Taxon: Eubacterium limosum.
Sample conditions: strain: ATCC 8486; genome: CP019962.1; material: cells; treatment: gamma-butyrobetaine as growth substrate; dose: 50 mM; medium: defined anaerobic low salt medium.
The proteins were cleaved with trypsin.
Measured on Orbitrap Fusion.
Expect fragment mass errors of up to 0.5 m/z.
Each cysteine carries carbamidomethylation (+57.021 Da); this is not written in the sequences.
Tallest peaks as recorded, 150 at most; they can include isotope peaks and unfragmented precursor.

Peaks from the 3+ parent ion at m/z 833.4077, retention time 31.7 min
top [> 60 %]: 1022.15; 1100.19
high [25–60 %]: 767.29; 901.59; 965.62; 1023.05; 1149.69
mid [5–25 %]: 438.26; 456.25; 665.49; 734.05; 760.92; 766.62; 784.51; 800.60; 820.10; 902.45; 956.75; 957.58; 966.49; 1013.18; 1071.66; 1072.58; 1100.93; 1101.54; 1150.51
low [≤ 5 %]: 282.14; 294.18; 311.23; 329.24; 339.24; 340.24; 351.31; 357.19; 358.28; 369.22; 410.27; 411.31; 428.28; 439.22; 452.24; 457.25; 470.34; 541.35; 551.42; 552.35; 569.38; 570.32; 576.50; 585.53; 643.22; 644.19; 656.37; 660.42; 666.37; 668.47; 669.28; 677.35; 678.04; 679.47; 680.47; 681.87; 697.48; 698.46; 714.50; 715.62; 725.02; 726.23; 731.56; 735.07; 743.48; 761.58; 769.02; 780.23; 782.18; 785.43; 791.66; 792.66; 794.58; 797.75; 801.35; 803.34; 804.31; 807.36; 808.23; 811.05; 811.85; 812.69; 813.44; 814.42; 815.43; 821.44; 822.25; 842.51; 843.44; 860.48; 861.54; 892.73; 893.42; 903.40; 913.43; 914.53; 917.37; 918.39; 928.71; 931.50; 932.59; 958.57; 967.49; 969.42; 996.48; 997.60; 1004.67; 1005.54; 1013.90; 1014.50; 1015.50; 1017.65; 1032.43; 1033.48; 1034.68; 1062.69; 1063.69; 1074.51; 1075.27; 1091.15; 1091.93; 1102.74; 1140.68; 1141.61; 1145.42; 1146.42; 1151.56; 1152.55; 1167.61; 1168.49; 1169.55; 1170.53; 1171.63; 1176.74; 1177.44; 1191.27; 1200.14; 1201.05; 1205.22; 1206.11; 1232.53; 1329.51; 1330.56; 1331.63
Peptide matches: {"VTVGVIQYATHPSLDNCYEGFK": "99%"}
Calculated mass: 2497.1948 Da; Bond coverage: 12 of 21; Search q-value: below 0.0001; Observed mass: 2497.201 Da; Order taken from the database: T10-H11, P12-D15, N16-F21
Fragment annotation: b3-H2O 282.14; b4-H2O 339.24; b4 357.19; b4 iso1 358.28; b5-H2O 438.26; b5-H2O iso1 439.22; b5 456.25; b5 iso1 457.25; b6-H2O 551.42; b6-H2O iso1 552.35; b6 569.38; b6 iso1 570.32; y11^2 665.49; b7 697.48; b7 iso1 698.46; y12^2 or b14^2 734.05; y13^2 784.51; y14^2 820.10; b8 860.48; b8 iso1 861.54; y15^2 901.59; y7 917.37; y7 iso1 918.39; b9 931.50; b9 iso1 932.59; y16-H2O^2 or y16-NH3^2 956.75; y16^2 965.62; y17^2 1022.15; y18^2 1071.66; y19^2 1100.19; y20^2 1149.69; b11 1169.55; b11 iso1 1170.53; b21^2 1176.74; y21^2 1200.14; y11 1329.51; y11 iso1 1330.56